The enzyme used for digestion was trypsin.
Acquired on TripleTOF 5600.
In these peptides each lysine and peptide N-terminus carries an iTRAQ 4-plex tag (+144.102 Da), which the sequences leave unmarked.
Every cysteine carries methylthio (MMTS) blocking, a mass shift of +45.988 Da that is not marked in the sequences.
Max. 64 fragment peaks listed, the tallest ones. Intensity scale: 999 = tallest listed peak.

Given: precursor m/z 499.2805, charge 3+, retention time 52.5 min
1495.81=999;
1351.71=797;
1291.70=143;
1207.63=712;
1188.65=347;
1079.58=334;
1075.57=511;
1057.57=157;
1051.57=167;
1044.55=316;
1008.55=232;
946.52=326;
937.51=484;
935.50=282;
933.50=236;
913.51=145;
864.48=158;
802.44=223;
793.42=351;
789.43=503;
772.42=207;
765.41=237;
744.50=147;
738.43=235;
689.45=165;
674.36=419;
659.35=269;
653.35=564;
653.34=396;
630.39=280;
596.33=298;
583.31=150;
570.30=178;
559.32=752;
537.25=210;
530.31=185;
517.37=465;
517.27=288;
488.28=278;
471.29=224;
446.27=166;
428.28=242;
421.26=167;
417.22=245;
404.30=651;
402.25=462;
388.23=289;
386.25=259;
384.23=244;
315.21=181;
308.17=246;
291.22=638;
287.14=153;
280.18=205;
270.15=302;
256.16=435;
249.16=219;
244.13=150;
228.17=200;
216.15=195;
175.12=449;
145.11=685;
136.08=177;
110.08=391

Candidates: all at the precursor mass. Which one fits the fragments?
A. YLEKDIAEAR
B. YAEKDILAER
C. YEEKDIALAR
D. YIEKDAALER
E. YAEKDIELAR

D
Matched ions (b and y): 8 for A, 6 for B, 4 for C, 11 for D and 6 for E.

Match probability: 0.99
Peak identities:
y1 175.12
int AAL 256.16
a1 280.18
y2-NH3 287.14
b1 308.17
b2 421.26
y4 488.28
int EKD 517.27
y5 559.32
y6 674.36
b5 937.51
y7 946.52
b6 1008.55
y8-H2O 1057.57
y8 1075.57
b7 1079.58
y9 1188.65